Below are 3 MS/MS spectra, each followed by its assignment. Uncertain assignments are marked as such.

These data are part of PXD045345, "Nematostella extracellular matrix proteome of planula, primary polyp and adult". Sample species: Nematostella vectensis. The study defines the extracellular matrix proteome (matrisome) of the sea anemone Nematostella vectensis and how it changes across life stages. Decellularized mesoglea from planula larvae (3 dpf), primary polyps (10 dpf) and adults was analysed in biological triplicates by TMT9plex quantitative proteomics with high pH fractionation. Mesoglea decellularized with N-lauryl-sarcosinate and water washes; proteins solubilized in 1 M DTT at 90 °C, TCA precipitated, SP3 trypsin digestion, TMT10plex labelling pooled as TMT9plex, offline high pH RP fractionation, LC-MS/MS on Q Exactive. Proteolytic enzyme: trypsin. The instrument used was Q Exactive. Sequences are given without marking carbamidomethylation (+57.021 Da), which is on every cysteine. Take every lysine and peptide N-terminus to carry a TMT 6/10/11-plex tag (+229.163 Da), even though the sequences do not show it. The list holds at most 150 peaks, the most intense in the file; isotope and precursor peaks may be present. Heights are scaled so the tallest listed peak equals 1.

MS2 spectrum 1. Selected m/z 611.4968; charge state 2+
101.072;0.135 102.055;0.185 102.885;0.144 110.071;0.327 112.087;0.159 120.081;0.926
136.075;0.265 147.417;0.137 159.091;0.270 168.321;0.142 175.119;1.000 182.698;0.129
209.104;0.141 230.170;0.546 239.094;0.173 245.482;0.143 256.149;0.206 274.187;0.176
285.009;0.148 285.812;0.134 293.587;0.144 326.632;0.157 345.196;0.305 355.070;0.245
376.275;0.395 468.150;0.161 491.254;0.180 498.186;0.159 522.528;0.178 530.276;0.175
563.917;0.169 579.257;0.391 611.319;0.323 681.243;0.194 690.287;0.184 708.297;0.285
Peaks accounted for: nothing assigned
First choice: unknown
Precursor neutral mass: 1220.979 Da

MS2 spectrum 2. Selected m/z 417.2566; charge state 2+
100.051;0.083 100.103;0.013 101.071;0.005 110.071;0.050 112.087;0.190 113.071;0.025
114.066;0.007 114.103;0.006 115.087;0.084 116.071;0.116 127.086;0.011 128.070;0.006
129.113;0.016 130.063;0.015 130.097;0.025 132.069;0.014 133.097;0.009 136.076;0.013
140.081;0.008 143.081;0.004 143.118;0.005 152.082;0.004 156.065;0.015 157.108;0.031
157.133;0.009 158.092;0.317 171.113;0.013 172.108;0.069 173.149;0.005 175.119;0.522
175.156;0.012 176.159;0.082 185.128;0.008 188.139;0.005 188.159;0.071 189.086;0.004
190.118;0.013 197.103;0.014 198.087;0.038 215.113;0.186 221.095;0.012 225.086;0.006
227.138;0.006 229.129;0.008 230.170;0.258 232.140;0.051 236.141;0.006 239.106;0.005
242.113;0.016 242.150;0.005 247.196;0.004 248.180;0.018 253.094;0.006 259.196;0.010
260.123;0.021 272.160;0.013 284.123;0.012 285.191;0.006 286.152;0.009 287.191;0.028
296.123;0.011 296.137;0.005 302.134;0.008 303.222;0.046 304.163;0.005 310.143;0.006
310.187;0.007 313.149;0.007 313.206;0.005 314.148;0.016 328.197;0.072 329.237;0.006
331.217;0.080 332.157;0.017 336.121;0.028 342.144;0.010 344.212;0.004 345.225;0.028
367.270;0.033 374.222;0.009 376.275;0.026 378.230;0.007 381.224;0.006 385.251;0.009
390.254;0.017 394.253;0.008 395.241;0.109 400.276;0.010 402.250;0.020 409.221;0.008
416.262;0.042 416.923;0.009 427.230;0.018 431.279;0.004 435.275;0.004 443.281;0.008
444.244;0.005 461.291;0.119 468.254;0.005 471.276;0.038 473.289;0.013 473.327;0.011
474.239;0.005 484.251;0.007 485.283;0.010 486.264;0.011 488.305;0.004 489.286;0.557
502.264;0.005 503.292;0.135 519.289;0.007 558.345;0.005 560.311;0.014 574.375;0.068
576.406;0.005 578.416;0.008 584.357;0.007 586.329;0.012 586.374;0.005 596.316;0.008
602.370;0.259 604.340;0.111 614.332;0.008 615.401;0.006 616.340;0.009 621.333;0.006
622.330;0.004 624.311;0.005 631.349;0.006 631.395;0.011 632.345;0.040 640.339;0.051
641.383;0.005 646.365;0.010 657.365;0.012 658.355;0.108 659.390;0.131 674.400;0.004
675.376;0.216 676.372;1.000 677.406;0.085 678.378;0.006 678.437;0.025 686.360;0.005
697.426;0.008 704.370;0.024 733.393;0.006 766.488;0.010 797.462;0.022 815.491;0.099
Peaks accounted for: nothing assigned
First choice: unidentified
Precursor neutral mass: 832.499 Da

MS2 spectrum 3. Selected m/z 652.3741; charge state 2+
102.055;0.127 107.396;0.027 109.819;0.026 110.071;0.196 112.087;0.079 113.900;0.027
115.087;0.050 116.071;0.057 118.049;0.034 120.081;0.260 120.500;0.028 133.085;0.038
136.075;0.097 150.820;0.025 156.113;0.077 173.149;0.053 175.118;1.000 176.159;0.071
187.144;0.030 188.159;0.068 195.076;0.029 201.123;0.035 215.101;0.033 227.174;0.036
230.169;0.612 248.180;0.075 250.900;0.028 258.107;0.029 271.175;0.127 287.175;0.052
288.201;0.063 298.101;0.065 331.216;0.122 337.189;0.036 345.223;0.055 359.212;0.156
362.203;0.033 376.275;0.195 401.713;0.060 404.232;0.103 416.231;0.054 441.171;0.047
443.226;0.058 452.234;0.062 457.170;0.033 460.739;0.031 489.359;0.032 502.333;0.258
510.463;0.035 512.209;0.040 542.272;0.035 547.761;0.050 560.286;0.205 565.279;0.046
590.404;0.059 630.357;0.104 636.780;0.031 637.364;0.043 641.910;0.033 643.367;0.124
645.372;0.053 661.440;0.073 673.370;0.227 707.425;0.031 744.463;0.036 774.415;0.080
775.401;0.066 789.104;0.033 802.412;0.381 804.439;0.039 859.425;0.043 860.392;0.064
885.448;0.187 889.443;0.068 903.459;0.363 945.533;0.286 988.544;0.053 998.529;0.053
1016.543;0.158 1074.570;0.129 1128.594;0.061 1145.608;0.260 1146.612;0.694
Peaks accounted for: {"175.118": "y1 +R", "288.201": "y2 +L", "502.333": "y4 +TL", "744.463": "y6 +IE", "945.533": "y9 +GGS", "359.212": "b1 +E", "416.231": "b2 +G", "560.286": "b4 +GS", "673.370": "b5 +I", "802.412": "b6 +E", "903.459": "b7 +T", "1016.543": "b8 +L", "271.175": "y2-NH3", "542.272": "b4-H2O", "885.448": "b7-H2O", "998.529": "b8-H2O", "331.216": "a1", "645.372": "a5", "774.415": "a6", "988.544": "a8", "643.367": "p-H2O++", "201.123": "int(SI)", "227.174": "int(LL)", "102.055": "Imm-E", "112.087": "Imm-R-NH3", "230.169": "intact tag"}
First choice: EGGSIETLLR
P(correct): 0.95
Could also be: none
Precursor neutral mass: 1302.734 Da